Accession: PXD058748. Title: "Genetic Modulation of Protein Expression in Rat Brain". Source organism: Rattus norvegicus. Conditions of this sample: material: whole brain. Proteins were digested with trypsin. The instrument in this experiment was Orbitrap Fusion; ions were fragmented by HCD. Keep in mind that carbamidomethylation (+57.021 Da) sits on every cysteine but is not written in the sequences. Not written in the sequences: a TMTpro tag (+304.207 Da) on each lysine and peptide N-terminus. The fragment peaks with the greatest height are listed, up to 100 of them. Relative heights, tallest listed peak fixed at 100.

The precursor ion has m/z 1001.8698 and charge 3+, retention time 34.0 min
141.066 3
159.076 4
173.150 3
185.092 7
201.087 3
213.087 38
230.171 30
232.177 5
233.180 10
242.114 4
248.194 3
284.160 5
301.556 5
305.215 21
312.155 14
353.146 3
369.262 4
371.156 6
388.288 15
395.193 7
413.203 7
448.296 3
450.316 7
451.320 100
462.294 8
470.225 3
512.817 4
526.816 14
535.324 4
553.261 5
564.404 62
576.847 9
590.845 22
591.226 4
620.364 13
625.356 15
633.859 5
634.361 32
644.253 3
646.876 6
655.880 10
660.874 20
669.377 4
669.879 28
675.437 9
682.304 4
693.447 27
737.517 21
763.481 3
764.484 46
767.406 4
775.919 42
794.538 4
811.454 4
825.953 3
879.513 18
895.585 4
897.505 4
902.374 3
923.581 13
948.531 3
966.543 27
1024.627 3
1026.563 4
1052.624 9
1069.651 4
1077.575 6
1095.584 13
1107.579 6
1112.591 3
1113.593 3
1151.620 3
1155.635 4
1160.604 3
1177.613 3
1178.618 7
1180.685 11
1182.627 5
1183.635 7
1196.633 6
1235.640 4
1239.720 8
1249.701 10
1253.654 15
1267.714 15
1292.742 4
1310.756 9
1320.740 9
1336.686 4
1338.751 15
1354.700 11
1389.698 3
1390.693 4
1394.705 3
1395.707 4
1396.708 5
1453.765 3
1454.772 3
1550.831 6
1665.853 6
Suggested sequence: KGEEQSAPDVTGTESDAELK [confident]
Chemical formula: C109[13C]21H214N26[15N]6O47 | Mass error: +0.3 ppm | Explained intensity: 76% | Cleavages seen: 18 of 19 | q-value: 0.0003
Peak identities:
ion	m/z
internal SA-H2O	141.066
internal SA	159.076
internal PD-CO	185.092
internal AE	201.087
internal PD	213.087
cleaved tag	305.215
internal PDV	312.155
b1 2+	369.262
internal SAPD	371.156
internal PDVT	413.203
y1	451.320
b3 2+	462.294
internal PDVTG	470.225
b4 2+	526.816
y2	564.404
b5 2+	590.845
b6-H2O 2+	625.356
b6 2+	634.361
b7-H2O 2+	660.874
b7 2+	669.879
y3-H2O	675.437
y3	693.447
b1	737.517
y4	764.484
b9-NH3 2+	767.406
b9 2+	775.919
b2	794.538
y5	879.513
a3	895.585
b3	923.581
y6-H2O	948.531
y6	966.543
a4	1024.627
b4	1052.624
y7-H2O	1077.575
y7	1095.584
y8-H2O	1178.618
b5	1180.685
y8	1196.633
y9-H2O	1235.640
a6	1239.720
b6-H2O	1249.701
y9	1253.654
b6	1267.714
a7	1310.756
b7-H2O	1320.740
y10-H2O	1336.686
b7	1338.751
y10	1354.700
y11	1453.765
y11 isotope	1454.772
b9	1550.831
y13	1665.853